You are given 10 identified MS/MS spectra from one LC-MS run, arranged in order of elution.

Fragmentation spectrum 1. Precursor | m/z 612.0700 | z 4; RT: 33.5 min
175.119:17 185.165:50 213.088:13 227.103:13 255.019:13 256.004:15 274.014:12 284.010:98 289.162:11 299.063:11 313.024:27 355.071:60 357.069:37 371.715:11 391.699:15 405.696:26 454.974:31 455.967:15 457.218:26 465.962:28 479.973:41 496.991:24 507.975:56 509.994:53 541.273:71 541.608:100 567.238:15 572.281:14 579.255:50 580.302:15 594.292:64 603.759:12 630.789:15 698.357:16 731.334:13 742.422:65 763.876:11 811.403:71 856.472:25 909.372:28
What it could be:
#1 (+43.01)-HFQRVIPEDGPAAQNPENVKR (90%)
Elemental formula: C105H165N35O33
Mass error: +8.2 ppm
Interpreted peaks: y15³⁺ iso1 541.61 | y15³⁺ 541.27 | y15²⁺ 811.40 | y6 742.42 | b4-H2O 594.29 | y7 856.47 | y1 175.12 | y13²⁺ 698.36 | y6²⁺ 371.72

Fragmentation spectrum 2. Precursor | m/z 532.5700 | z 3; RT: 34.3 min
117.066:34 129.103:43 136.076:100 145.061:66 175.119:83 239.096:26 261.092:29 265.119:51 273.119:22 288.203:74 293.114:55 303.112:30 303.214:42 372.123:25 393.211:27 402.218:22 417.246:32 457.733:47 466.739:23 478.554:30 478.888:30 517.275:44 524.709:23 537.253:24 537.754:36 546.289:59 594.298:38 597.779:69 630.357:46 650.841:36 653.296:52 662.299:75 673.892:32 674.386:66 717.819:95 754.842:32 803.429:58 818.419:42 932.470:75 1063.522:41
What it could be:
#1 SGQEMMEEKEEIR (90%)
Elemental formula: C63H106N18O26S2
Mass error: -5.3 ppm
Interpreted peaks: y11-NH3²⁺ 717.82 | y1 175.12 | y10²⁺ 662.30 | y7 932.47 | y2 288.20 | y9²⁺ 597.78 | b2 145.06 | y5 674.39 | y4 546.29 | y6 803.43 | y10-H2O²⁺ 653.30 | y7-H2O²⁺ 457.73 | a2 117.07 | y12²⁺ 754.84 | y3 417.25 | internal EM 261.09 | y6-H2O²⁺ 393.21 | y7²⁺ 466.74 | b3 273.12 | y6²⁺ 402.22

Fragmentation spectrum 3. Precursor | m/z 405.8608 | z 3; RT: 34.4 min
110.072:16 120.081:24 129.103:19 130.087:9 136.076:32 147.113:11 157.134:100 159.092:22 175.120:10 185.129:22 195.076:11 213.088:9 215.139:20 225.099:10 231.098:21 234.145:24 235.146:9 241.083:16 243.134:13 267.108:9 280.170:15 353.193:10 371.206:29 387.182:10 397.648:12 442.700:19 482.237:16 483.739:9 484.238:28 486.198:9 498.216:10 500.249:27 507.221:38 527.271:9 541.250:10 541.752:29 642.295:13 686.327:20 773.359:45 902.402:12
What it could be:
#1 ALEESWEHSK (99%)
Elemental formula: C53H78N14O19
Mass error: +3.1 ppm
Interpreted peaks: a2 157.13 | y6 773.36 | y8-H2O²⁺ 507.22 | y3 371.21 | y4 500.25 | y2 234.15 | b2 185.13 | Imm-W 159.09 | internal LE-CO 215.14 | y5 686.33 | y7-H2O²⁺ 442.70 | y1-H2O 129.10 | Imm-H 110.07 | y4-H2O 482.24 | internal LE 243.13 | y7 902.40 | y1 147.11 | y6²⁺ 387.18 | internal HS 225.10 | y3-H2O 353.19 | y1-NH3 130.09 | internal EH 267.11

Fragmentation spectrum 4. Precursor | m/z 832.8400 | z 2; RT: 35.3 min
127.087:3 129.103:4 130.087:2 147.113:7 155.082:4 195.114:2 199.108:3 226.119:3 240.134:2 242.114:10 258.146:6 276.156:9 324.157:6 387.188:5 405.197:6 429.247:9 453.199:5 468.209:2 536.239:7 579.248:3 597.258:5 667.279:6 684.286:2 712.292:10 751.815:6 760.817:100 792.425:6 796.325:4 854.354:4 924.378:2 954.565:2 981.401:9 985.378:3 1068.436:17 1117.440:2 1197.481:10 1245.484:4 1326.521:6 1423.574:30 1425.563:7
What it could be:
#1 SGPPEESGQEMMEEK (90%)
Elemental formula: C66H105N17O29S2
Mass error: -3.1 ppm
Interpreted peaks: y13²⁺ 760.82 | y12 1423.57 | y9 1068.44 | b3 242.11 | y12²⁺ 712.29 | y10 1197.48 | y8 981.40 | y2 276.16 | y4 536.24 | y1 147.11 | y11 1326.52 | y13-H2O²⁺ 751.82 | internal PPE 324.16 | y2-H2O 258.15 | y3 405.20 | y5 667.28 | internal PPEE 453.20 | y3-H2O 387.19 | b6 597.26 | internal GP 155.08 | y6 796.33 | y1-H2O 129.10 | internal GP-CO 127.09 | b6-H2O 579.25 | internal PP 195.11 | b5 468.21 | y1-NH3 130.09 | y7 924.38 | b7 684.29

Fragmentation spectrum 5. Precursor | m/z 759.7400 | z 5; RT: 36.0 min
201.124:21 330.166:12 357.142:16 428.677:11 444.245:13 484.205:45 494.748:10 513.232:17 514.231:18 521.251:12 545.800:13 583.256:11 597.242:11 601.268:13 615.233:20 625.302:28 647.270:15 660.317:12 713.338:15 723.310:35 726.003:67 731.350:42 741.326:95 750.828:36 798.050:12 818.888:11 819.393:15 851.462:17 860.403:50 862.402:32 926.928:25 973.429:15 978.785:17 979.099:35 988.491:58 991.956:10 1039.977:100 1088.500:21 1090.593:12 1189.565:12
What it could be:
#1 SKEVSEAEPGGGSSGDSGPPEESGQEMMEEKEEIRK as its M+1 isotope (90%)
Elemental formula: C152H245N43O66S2
Interpreted peaks: y17²⁺ 1039.98 | y18³⁺ 726.00 | b8 860.40 | b7 731.35 | y14²⁺ 862.40 | y15²⁺ 926.93 | y18²⁺ 1088.50 | internal DSGP 357.14 | y13²⁺ iso1 819.39 | b7-H2O 713.34 | b4 444.25 | b6 660.32 | y13²⁺ 818.89

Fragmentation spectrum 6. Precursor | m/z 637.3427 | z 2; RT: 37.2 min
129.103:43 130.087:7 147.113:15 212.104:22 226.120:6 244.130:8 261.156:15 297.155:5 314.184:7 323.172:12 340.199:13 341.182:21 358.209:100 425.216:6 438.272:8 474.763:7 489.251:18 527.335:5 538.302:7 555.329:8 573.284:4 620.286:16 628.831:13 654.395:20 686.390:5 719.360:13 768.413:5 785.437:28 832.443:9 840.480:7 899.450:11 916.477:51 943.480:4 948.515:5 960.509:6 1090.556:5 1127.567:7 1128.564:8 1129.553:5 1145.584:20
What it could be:
#1 KGQQLVMMPNK (99%)
Elemental formula: C54H96N16O15S2
Mass error: +2.0 ppm
Interpreted peaks: y3 358.21 | b8 916.48 | y1-H2O 129.10 | b7 785.44 | internal PN 212.10 | y3-NH3 341.18 | b6 654.40 | y10 1145.58 | y4 489.25 | y5 620.29 | y1 147.11 | y2 261.16 | parent-NH3²⁺ 628.83 | y3-H2O 340.20 | y6 719.36 | b8-NH3 899.45 | y7 832.44 | b5 555.33 | y2-NH3 244.13 | y10-NH3 1128.56 | b5-NH3 538.30 | y1-NH3 130.09 | b10 1127.57 | b3 314.18 | y8 960.51 | b4-NH3 425.22 | b7-NH3 768.41 | a5 527.34 | b3-NH3 297.16 | y8-NH3 943.48

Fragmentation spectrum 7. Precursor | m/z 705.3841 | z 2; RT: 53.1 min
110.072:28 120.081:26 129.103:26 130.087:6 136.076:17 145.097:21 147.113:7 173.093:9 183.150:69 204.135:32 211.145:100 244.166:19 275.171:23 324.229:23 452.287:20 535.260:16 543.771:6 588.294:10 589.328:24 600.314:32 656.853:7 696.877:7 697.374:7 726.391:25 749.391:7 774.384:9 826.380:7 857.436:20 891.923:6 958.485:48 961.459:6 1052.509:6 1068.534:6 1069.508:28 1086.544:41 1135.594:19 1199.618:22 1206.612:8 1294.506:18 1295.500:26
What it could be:
#1 PLIQTMHSNLAGK (99%)
Elemental formula: C61H104N18O18S
Mass error: +2.8 ppm
Interpreted peaks: b2 211.15 | a2 183.15 | y9 958.49 | y10 1086.54 | y2 204.14 | y11²⁺ 600.31 | y10-NH3 1069.51 | Imm-H 110.07 | y1-H2O 129.10 | y7 726.39 | y6 589.33 | y3 275.17 | b3 324.23 | y11 1199.62 | b4 452.29 | y8 857.44 | b10 1135.59 | y10-NH3²⁺ 535.26 | parent-NH3²⁺ iso1 697.37 | parent-NH3²⁺ 696.88 | y1 147.11 | y12²⁺ 656.85 | y10²⁺ 543.77 | y1-NH3 130.09 | y10-H2O 1068.53

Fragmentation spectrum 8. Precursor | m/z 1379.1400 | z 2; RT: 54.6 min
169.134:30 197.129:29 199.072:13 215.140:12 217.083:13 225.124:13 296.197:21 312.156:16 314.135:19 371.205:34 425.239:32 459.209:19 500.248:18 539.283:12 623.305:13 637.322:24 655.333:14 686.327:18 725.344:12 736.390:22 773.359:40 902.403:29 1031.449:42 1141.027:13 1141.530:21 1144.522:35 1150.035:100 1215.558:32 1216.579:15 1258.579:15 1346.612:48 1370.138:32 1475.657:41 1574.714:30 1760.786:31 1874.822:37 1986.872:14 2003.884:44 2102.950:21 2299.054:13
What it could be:
#1 ELSEPVVENGEVEMALEESWEHSK (99%)
Elemental formula: C118H181N29O45S
Mass error: +6.1 ppm
Interpreted peaks: y20²⁺ 1150.04 | y11 1346.61 | y17 2003.88 | y8 1031.45 | y12 1475.66 | y6 773.36 | y16 1874.82 | y9 1144.52 | y3 371.21 | y10 1215.56 | parent-H2O²⁺ 1370.14 | internal EPVV 425.24 | y15 1760.79 | y13 1574.71 | internal PV-CO 169.13 | internal PV 197.13 | y7 902.40 | b6-H2O 637.32 | b7-H2O 736.39 | internal PVV 296.20 | y20-NH3²⁺ 1141.53 | y18 2102.95 | internal SEP 314.14 | b4 459.21 | y5 686.33 | y4 500.25 | b3-H2O 312.16 | b6 655.33 | y17-NH3 1986.87 | internal SE 217.08 | internal SE-H2O 199.07 | y20-H2O²⁺ 1141.03 | b2-H2O 225.12 | y20 2299.05 | internal PVVEN 539.28 | a2 215.14

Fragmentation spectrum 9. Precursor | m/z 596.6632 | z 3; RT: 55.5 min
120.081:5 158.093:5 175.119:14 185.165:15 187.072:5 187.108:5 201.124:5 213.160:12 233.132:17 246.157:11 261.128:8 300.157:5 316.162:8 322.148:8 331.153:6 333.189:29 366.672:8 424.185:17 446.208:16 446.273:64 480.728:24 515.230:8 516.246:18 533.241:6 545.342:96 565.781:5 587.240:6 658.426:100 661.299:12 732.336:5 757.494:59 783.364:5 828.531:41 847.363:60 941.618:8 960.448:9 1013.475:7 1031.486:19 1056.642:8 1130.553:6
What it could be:
#1 M(+15.99)IGGASQADLAVLVISAR (99%)
Elemental formula: C76H134N22O25S
Mass error: +3.7 ppm
Interpreted peaks: y6 658.43 | y5 545.34 | y4 446.27 | b9 847.36 | y7 757.49 | y8 828.53 | y3 333.19 | b11 1031.49 | a2 233.13 | b5 446.21 | internal VL-CO 185.17 | y1 175.12 | internal VL 213.16 | b7 661.30 | y2 246.16 | b10 960.45 | y9 941.62 | y3-NH3 316.16 | b2 261.13 | y10 1056.64 | b6-H2O 515.23 | b11-H2O 1013.48 | b12 1130.55 | b6 533.24 | b8 732.34 | y1-NH3 158.09 | internal ADL 300.16 | b9-CH4SO 783.36 | internal AD 187.07 | internal IS 201.12

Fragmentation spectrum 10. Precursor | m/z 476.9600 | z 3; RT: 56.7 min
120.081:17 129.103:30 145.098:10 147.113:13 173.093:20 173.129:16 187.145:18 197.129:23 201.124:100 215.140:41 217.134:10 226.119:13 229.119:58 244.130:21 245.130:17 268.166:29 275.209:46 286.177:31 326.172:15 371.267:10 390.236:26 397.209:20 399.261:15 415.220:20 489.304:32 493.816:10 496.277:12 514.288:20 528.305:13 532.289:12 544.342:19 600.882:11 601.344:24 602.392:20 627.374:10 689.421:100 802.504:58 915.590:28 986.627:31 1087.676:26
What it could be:
#1 VEITALISLVDKK (99%)
Elemental formula: C65H117N15O20
Mass error: -1.2 ppm
Interpreted peaks: y6 689.42 | a2 201.12 | b2 229.12 | y7 802.50 | y2 275.21 | internal IT 215.14 | y4 489.30 | internal ITA 286.18 | y9 986.63 | y1-H2O 129.10 | internal ITA-H2O 268.17 | y8 915.59 | y10 1087.68 | y3 390.24 | internal IT-H2O 197.13 | internal DK 244.13 | b5 514.29 | internal EITA 415.22 | y5 602.39 | internal TA 173.09 | y10²⁺ 544.34 | internal IT-CO 187.15 | internal ITAL 399.26 | y1 147.11 | b5-H2O 496.28 | y11²⁺ 600.88 | b6 627.37 | internal TA-CO 145.10 | y9²⁺ 493.82

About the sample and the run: In terms of species, the sample is from Homo sapiens. For these spectra the fragmentation method was HCD.